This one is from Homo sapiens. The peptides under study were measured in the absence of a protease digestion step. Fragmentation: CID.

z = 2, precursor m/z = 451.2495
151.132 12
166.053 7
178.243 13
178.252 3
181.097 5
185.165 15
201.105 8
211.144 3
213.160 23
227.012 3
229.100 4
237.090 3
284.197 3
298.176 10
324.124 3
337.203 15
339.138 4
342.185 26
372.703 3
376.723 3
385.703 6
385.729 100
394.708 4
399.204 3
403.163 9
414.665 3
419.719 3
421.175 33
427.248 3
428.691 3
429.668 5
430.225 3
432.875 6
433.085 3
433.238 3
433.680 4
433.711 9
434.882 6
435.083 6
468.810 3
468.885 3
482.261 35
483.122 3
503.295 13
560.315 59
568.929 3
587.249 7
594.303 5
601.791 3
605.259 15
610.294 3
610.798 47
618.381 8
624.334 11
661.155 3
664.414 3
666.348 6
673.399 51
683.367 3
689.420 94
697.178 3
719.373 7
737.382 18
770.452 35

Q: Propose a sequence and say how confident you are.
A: {"MPLGGRASL": 0.99}

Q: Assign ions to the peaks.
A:
385.729  y8^2+
560.315  y6
673.399  y7
770.452  y8
342.185  b3
337.203  y7^2+
503.295  y5
201.105  a2
385.703  b8^2+
229.100  b2
211.144  internal PL
683.367  b7
399.204  b4
376.723  y8-H2O^2+

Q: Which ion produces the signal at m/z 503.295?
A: Identity of m/z 503.295: y5 - the last 5 residues (GRASL), charge 1+.

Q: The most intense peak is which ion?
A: The signal at m/z 385.729 is annotated y8^2+: the last 8 residues (PLGGRASL), charge 2+.

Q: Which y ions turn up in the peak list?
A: y5, y6, y7 and y8.